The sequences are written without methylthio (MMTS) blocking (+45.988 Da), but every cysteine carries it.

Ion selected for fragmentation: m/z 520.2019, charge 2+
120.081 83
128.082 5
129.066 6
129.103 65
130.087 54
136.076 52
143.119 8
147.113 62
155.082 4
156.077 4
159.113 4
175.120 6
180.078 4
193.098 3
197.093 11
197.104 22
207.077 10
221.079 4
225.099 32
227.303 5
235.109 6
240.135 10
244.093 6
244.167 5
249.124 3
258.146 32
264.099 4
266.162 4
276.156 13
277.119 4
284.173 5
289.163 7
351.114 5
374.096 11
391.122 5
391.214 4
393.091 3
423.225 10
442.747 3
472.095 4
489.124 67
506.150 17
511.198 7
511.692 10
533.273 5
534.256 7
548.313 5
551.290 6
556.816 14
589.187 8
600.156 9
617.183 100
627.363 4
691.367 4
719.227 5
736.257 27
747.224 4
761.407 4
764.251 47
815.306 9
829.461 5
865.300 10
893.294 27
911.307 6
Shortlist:
#1 QNCD(-18.01)QFEK (confidence 0.40)
Neutral mass: 1038.389 Da
Peak labels:
120.081 imm. F
129.103 y1-18
130.087 y1-17
147.113 y1
225.099 b2-18
249.124 internal FE-28
258.146 y2-18
276.156 y2
277.119 internal FE
374.096 b3-18
423.225 y3
472.095 b4-17
489.124 b4
511.198 precursor-18(2+)
511.692 precursor-17(2+)
533.273 y4-18
534.256 y4-17
589.187 a5
600.156 b5-17
617.183 b5
736.257 a6
747.224 b6-17
764.251 b6
865.300 a7
893.294 b7

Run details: Sample origin: Arabidopsis thaliana. Conditions of this sample: strain: Col-0; material: seedlings, 7-day-old; extract: streptavidin pull-down of biotinylated proteins, on-bead trypsin digest. The sample was digested using trypsin. The fragmentation method was HCD, and the measurements were made on Orbitrap Exploris 480.